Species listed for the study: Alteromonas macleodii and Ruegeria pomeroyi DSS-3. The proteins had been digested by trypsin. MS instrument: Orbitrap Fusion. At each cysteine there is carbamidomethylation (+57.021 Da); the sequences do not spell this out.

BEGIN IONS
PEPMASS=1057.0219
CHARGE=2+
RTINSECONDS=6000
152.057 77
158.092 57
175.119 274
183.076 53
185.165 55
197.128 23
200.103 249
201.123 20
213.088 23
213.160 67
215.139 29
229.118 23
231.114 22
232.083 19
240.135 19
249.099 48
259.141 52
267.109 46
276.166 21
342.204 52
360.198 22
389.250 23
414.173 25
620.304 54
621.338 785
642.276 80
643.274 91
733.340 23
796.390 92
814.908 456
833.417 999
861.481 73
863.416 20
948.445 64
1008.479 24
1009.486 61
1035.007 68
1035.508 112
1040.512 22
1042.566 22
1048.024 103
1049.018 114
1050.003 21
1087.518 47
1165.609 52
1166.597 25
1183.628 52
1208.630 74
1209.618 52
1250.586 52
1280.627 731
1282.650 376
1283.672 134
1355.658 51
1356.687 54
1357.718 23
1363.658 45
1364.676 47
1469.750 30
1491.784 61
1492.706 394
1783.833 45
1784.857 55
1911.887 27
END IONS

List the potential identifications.
AQIGDTFLYRDPDTMLTR
Estimated probability: 99%

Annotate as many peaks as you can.
y1-NH3 (158.09), y1 (175.12), b2-NH3 (183.08), internal LT-H2O (197.13), b2 (200.10), internal DP (213.09), internal LT (215.14), y2-NH3 (259.14), y2 (276.17), y3 (389.25), y5 (621.34), y13^2 (814.91), y7 (833.42), y14-H2O^2 (863.42), y8 (948.45), precursor-H2O^2 (1048.02), y9-NH3 (1087.52), b10 (1165.61), y10-NH3 (1250.59), b11 (1280.63), y11-NH3 (1363.66), b13 (1492.71), y15-NH3 (1783.83)

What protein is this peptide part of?
Ornithine cyclodeaminase/mu-crystallin family protein (SPO3821, Q5LLV0, Ruegeria pomeroyi), residues 33 to 50.

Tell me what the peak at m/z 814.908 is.
At m/z 814.908 the ion is y13^2, which denotes the last 13 residues (TFLYRDPDTMLTR), charge 2+.

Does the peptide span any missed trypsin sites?
1: after R10.